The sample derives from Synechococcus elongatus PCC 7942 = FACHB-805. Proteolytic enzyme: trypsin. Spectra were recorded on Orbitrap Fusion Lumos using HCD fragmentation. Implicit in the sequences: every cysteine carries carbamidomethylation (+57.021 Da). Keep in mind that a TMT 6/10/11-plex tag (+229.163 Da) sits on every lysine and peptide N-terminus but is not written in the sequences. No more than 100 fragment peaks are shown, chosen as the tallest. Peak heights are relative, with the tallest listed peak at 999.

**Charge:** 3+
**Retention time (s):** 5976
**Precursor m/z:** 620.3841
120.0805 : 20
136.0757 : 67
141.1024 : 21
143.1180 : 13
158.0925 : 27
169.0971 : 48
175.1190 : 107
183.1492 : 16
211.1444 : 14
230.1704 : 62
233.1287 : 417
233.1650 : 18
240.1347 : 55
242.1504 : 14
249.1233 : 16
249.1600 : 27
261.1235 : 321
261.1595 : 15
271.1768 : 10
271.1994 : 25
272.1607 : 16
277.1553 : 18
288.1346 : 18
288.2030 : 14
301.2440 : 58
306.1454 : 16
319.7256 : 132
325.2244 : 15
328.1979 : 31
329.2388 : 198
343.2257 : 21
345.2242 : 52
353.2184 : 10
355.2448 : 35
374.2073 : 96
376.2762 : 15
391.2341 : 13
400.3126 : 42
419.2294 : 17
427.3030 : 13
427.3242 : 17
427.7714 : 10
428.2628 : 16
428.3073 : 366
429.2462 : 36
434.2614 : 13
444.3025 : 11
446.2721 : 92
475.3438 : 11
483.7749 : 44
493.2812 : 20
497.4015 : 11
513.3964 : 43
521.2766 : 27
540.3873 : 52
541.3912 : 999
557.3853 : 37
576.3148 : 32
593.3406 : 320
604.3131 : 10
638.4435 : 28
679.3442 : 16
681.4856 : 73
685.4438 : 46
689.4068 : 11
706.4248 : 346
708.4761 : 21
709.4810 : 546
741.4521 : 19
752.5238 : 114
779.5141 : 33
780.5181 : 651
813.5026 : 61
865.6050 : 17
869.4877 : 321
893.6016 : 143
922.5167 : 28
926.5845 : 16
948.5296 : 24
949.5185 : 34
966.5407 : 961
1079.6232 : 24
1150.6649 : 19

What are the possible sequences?
VVLPAALPYIFTGLR, 99%

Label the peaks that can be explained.
y1 at 175.1190; y2 at 288.2030; y3 at 345.2242; y4 at 446.2721; y5 at 593.3406; y6 at 706.4248; y7 at 869.4877; y8 at 966.5407; y8^2 at 483.7749; y9 at 1079.6232; y10 at 1150.6649; b1 at 329.2388; b2 at 428.3073; b3 at 541.3912; b4 at 638.4435; b5 at 709.4810; b6 at 780.5181; b7 at 893.6016; y1-NH3 at 158.0925; y2-NH3 at 271.1768; y3-NH3 at 328.1979; y4-H2O at 428.2628; y4-NH3 at 429.2462; y5-NH3 at 576.3148; y8-H2O at 948.5296; y8-NH3 at 949.5185; a1 at 301.2440; a2 at 400.3126; a3 at 513.3964; a5 at 681.4856; a6 at 752.5238; a7 at 865.6050; int. PA-CO at 141.1024; int. PA at 169.0971; int. LP-CO at 183.1492; int. LP at 211.1444; int. PY-CO at 233.1287; int. IF-CO at 233.1650; int. PAA at 240.1347; int. FT at 249.1233; int. YI-CO at 249.1600; int. PY at 261.1235; int. IF at 261.1595; int. TGL at 272.1607; int. YI at 277.1553; int. FTG-H2O at 288.1346; int. FTG at 306.1454; int. LPAA at 353.2184; int. LPY at 374.2073; int. IFTG at 419.2294; int. PYIF at 521.2766; int. PYIFTG at 679.3442; immonium F at 120.0805; immonium Y at 136.0757; whole tag at 230.1704

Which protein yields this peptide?
Bicarbonate transport system permease protein CmpB (cmpB, Q55106), residues 196 to 210.